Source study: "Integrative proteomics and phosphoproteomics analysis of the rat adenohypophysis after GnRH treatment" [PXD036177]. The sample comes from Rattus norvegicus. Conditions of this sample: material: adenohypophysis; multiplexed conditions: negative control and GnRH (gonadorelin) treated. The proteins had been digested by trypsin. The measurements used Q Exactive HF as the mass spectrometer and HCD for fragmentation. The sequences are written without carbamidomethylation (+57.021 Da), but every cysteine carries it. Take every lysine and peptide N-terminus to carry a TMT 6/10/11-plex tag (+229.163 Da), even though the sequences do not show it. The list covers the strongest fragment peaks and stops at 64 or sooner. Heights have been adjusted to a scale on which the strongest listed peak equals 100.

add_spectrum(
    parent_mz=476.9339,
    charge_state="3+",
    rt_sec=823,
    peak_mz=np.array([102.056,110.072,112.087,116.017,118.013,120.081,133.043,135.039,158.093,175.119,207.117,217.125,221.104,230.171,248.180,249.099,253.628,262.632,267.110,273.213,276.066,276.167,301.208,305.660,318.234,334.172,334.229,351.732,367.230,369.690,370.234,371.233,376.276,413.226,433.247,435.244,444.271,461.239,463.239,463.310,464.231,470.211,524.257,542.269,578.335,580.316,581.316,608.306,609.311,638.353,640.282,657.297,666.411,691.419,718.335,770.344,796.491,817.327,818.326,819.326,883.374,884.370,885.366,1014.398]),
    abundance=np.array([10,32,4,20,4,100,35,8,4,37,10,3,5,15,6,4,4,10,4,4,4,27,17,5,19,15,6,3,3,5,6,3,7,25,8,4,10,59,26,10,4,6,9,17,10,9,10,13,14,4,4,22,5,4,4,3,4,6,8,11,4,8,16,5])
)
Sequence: EHNGALDSK
Certainty: 85%
Formula: C55[13C]8H103N15[15N]2O20
Calculated mass: 1427.7774 Da
Precursor error: +1.7 ppm
Explained intensity: 14%
Cleavages seen: 6 of 8
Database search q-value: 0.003
Source protein: SRSF protein kinase 1 (Srpk1, A0A9K3Y6Q8)
Location: 462-470
Species: Rattus norvegicus
Measured neutral mass: 1427.780 Da
Fragment assignments:
y1: 376.276
y2: 463.310
y3: 578.335
y4: 691.419
b3++: 305.660
b4++: 334.172
b5++: 369.690
immonium E: 102.056
immonium H: 110.072
tag ion: 230.171
Likely interfering peptide: ACFCDEHTR (3+), giving y1 175.119, y2 276.167, y3 413.226, b2 461.239, y4 542.269, b3 608.306, y5 657.297, y6 817.327